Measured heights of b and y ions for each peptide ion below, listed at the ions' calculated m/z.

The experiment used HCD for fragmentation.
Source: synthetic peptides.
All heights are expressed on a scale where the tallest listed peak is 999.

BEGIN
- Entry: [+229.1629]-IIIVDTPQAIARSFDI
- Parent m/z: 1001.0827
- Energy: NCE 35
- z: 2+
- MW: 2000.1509
   Ion m/z       Int.        Ion
   343.254        999         b1
   456.338        919         b2
   569.422        519         b3
   668.491        210         b4
   760.972        160      b12^2
   783.518        549         b5
   821.452         50         y7
   884.565        220         b6
   935.535        390      b15^2
  1117.600        170        y10
  1218.648        420        y11
  1333.675         90        y12
  1432.743         90        y13
  1545.827        140        y14
  1658.911         60        y15
END

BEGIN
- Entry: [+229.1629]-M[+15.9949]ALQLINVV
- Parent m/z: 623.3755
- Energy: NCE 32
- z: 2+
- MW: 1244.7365
   Ion m/z       Int.        Ion
   118.086         20         y1
   217.155        140         y2
   331.198         50         y3
   444.282         20         y4
   448.243         40         b2
   561.327        230         b3
   689.385        829         b4
   802.469        999         b5
   915.553        270         b6
  1029.596        270         b7
END

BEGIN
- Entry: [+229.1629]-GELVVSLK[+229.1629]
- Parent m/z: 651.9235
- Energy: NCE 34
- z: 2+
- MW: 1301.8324
   Ion m/z       Int.        Ion
   287.192        160         b1
   376.276        699         y1
   416.234        779         b2
   489.360        280         y2
   529.318        699         b3
   576.392        989         y3
   628.387        999         b4
   675.460        889         y4
   727.455        669         b5
   774.529        440         y5
   814.487        310         b6
   887.613        300         y6
   927.571        130         b7
  1016.655         60         y7
END

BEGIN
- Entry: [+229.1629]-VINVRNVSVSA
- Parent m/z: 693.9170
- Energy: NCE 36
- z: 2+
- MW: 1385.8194
   Ion m/z       Int.        Ion
   177.087        390         y2
   276.155         40         y3
   329.239        699         b1
   363.187         30         y4
   406.271        350       b5^2
   442.323        260         b2
   463.293        310       b6^2
   512.827        140       b7^2
   556.343        999       b8^2
   605.877        539       b9^2
   649.393        480      b10^2
   655.434        290         b4
   732.400         80         y7
   811.535         50         b5
   831.468         90         y8
   945.511        240         y9
  1024.646         40         b7
  1058.595        559        y10
  1111.678        100         b8
  1210.747         40         b9
END

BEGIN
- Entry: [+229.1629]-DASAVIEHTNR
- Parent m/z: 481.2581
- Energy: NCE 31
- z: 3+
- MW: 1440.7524
   Ion m/z       Int.        Ion
   175.119        170         y1
   264.138        170       y4^2
   289.162         30         y2
   328.659         30       y5^2
   345.197         40         b1
   385.201         70       y6^2
   390.210        220         y3
   416.234         40         b2
   503.266        200         b3
   526.782         20       b8^2
   527.268        480         y4
   574.303        999         b4
   656.311        589         y5
   673.372        869         b5
   769.395        310         y6
   786.456        150         b6
   868.464         20         y7
   915.498        130         b7
END

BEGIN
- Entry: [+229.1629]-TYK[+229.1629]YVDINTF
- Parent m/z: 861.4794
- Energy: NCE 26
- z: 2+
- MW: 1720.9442
   Ion m/z       Int.        Ion
   166.086         10         y1
   267.134         40         y2
   331.218         40         b1
   381.177         20         y3
   494.281         20         b2
   557.339        150       b5^2
   614.853        999       b6^2
   671.395        270       b7^2
   728.416        579       b8^2
   778.940        480       b9^2
   851.539         40         b3
  1014.602         40         b4
  1113.671         50         b5
  1228.677        110         y8
  1341.782         60         b7
  1391.741         30         y9
END

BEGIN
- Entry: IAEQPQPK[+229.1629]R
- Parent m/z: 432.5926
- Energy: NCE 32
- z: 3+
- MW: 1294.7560
   Ion m/z       Int.        Ion
   175.119         80         y1
   185.128         90         b2
   315.218         20       y3^2
   427.774        390       y5^2
   491.803        180       y6^2
   556.325        559       y7^2
   591.843        999       y8^2
   629.430         30         y3
   854.541         80         y5
END

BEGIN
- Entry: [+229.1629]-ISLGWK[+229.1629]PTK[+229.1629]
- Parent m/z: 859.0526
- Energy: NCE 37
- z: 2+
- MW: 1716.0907
   Ion m/z       Int.        Ion
   343.254        430         b1
   376.276        509         y1
   430.286        350         b2
   466.321         60       y4^2
   477.323         60         y2
   543.370        150         b3
   559.360         20       y5^2
   572.368        130       b6^2
   574.376        999         y3
   587.871        100       y6^2
   600.392        270         b4
   644.413         60       y7^2
   671.418         50       b8^2
   687.929        130       y8^2
   786.471        180         b5
   931.634        190         y4
  1117.713         60         y5
  1143.729        330         b6
  1174.735        200         y6
  1287.819         80         y7
  1374.851        180         y8
END

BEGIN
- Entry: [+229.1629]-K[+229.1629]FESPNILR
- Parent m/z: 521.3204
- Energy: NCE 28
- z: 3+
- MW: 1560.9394
   Ion m/z       Int.        Ion
   175.119        999         y1
   288.203         40         y2
   294.218        320       b1^2
   306.695         40       y5^2
   350.211         10       y6^2
   367.752         60       b2^2
   432.273        589       b3^2
   475.789        370       b4^2
   581.337        619       b6^2
   612.383         70         y5
   637.879        619       b7^2
   694.421        450       b8^2
   699.415        120         y6
   828.457         40         y7
   975.526         50         y8
END

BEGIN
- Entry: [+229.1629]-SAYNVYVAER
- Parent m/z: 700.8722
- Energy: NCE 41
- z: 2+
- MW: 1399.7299
   Ion m/z       Int.        Ion
   175.119        709         y1
   304.162         60         y2
   317.202        260         b1
   375.199         90         y3
   388.239        280         b2
   474.267         80         y4
   507.256         10       y8^2
   551.303        300         b3
   637.330        180         y5
   665.346        999         b4
   764.414        559         b5
   850.442         70         y7
   927.477        200         b6
  1013.505         60         y8
  1026.546         40         b7
  1084.542         70         y9
  1097.583         10         b8
END

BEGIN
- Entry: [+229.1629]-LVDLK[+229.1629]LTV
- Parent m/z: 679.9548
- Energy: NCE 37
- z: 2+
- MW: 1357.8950
   Ion m/z       Int.        Ion
   219.134         20         y2
   343.254        699         b1
   442.323        300         b2
   514.349        629       b5^2
   557.350        999         b3
   570.891        569       b6^2
   621.415        420       b7^2
   670.434        220         b4
   689.476        220         y4
   802.560        609         y5
   917.587        330         y6
  1016.655        300         y7
END

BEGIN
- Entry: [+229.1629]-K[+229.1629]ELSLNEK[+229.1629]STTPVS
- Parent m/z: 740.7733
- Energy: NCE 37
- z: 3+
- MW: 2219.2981
   Ion m/z       Int.        Ion
   106.050         38         y1
   205.118        179         y2
   294.218        128       b1^2
   302.171        781         y3
   358.739        999       b2^2
   403.219        103         y4
   415.281        564       b3^2
   458.797        858       b4^2
   515.339        282       b5^2
   572.361        423       b6^2
   587.428        205         b1
   636.882        397       b7^2
   716.471        218         b2
   815.511        282       b8^2
   829.555         90         b3
   859.027        256       b9^2
   909.551        231      b10^2
   916.587        167         b4
   948.556         51         y7
   960.074        231      b11^2
  1029.671         64         b5
  1143.714         90         b6
  1191.642         51         y9
  1272.756         90         b7
  1304.726         38        y10
END

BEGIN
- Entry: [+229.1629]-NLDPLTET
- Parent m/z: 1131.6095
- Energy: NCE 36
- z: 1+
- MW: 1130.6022
   Ion m/z       Int.        Ion
   344.213        340         b1
   457.297        160         b2
   560.293         10         y5
   572.324        999         b3
   669.377         70         b4
   782.461         60         b5
   883.509         20         b6
  1012.551         20         b7
END